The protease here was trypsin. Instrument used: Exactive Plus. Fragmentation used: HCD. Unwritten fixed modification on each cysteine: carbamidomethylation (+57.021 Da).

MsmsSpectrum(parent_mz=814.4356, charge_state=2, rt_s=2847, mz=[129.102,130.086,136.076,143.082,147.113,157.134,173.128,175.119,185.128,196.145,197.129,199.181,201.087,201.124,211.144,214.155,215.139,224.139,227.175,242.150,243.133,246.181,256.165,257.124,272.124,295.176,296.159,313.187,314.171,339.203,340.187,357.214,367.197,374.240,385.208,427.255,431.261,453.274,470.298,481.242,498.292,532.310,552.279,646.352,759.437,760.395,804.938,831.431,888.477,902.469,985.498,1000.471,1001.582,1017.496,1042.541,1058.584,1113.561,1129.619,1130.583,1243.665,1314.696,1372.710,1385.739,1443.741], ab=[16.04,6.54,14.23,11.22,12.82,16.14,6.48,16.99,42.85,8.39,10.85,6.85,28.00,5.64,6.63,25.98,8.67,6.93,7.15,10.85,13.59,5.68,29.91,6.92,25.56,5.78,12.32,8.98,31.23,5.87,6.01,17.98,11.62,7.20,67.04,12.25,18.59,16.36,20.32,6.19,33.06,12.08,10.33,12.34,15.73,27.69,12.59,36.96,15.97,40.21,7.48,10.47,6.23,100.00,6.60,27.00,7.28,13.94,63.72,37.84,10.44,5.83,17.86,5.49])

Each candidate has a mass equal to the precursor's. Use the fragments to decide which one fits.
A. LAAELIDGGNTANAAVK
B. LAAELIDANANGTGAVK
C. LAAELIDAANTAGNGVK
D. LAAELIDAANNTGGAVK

LAAELIDAANNTGGAVK, option D. The b and y ions that match come to 12 for A, 16 for B, 15 for C and 18 for D.

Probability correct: 99%
Peak annotations: 129.102 -> y1-H2O, 130.086 -> y1-NH3, 143.082 -> int AA, 147.113 -> y1, 157.134 -> a2, 185.128 -> b2, 199.181 -> int LI-CO, 201.087 -> int AE, 215.139 -> int EL-CO, 227.175 -> int LI, 243.133 -> int EL, 246.181 -> y2, 256.165 -> b3, 257.124 -> int AAN, 272.124 -> int AAE, 296.159 -> int AEL-H2O, 314.171 -> int AEL, 357.214 -> y4-NH3, 367.197 -> b4-H2O, 374.240 -> y4, 385.208 -> b4, 427.255 -> int AELI, 431.261 -> y5, 470.298 -> a5, 498.292 -> b5, 532.310 -> y6, 646.352 -> y7, 760.395 -> y8, 831.431 -> y9, 902.469 -> y10, 1000.471 -> y11-NH3, 1017.496 -> y11, 1113.561 -> y12-NH3, 1130.583 -> y12, 1243.665 -> y13, 1372.710 -> y14, 1443.741 -> y15
Likely also present: QIAANAGLEGSVIVER, charge 2, m/z 813.94; its peaks: 175.119 -> y1, 242.150 -> b2, 313.187 -> b3, 759.437 -> y7, 888.477 -> y8, 1058.584 -> y10, 1129.619 -> y11, 1314.696 -> y13, 1385.739 -> y14